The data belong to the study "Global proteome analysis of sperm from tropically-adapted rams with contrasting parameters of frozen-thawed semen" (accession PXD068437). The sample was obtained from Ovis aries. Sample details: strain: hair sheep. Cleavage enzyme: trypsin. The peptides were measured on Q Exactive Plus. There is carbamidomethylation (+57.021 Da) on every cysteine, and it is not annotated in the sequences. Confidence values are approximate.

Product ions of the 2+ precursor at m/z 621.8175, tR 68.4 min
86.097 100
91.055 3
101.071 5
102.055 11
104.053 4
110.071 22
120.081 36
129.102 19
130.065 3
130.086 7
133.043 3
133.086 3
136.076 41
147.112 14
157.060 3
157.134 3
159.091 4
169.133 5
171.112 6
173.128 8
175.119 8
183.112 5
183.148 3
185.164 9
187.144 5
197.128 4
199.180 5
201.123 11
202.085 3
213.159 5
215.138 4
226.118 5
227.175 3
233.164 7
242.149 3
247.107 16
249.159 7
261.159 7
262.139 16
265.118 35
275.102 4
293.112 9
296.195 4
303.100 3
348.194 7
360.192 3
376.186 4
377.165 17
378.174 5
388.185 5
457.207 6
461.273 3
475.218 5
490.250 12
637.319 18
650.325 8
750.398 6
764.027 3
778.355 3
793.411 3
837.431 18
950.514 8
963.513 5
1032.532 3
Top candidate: EYLSLFIDDK
P(correct): 99%
PTMs: none
Monoisotopic mass: 1241.6180 Da
Error: +2.0 ppm
Matched intensity: 68%
Backbone bonds with an ion: 8 of 9
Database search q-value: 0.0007
Order taken from the database: E1-Y2
Marked peaks: 147.112 y1+, 262.139 y2+, 377.165 y3+, 490.250 y4+, 637.319 y5+, 750.398 y6+, 837.431 y7+, 950.514 y8+, 293.112 b2+, 129.102 y1-H2O+, 130.086 y1-NH3+, 275.102 b2-H2O+, 388.185 b3-H2O+, 475.218 b4-H2O+, 102.055 a1+, 265.118 a2+, 173.128 int(LS-CO), 183.112 int(LS-H2O), 201.123 int(LS), 233.164 int(LF-CO), 261.159 int(LF), 376.186 int(FID), 461.273 int(LSLF), 86.097 Imm-L/I, 120.081 Imm-F, 136.076 Imm-Y